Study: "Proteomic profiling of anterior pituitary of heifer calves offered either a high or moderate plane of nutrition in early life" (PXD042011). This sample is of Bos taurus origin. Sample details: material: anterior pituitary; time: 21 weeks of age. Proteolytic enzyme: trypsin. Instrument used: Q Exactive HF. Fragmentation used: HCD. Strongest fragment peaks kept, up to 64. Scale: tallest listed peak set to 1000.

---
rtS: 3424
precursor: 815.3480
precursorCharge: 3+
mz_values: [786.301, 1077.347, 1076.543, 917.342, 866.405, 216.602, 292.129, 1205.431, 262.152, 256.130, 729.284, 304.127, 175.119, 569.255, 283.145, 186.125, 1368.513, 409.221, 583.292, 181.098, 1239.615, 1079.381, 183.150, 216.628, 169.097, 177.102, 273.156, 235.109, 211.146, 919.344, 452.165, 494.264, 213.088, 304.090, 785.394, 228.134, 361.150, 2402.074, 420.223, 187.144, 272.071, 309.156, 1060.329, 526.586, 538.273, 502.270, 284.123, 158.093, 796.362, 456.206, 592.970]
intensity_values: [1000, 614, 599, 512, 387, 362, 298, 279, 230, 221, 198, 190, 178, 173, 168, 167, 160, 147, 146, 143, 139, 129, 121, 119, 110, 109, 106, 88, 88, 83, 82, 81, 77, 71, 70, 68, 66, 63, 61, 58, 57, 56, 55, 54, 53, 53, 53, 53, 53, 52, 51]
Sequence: (+57.02)-YFSKPDAPIYQC(+57.02)MGC(+57.02)C(+57.02)FSR
Reliability: more likely than not
Other contenders: YFSK(+57.02)PDAPIYQC(+57.02)MGC(+57.02)C(+57.02)FSR [less likely]
Observed mass: 2443.022 Da
Explained peaks (top candidate):
158.09 y1-NH3
169.10 internal AP
175.12 y1
183.15 internal PI-CO
211.15 internal PI
213.09 internal PD
235.11 internal FS
262.15 y2
283.15 b4-H2O++
284.12 internal PDA
292.13 internal YQ
409.22 y3
494.26 internal PDAPI
502.27 internal PIYQ
569.26 y4
583.29 b4
729.28 y5
786.30 y6
866.41 b7
917.34 y7
1060.33 y8-NH3
1076.54 b9
1205.43 y9
1239.62 b10
1368.51 y10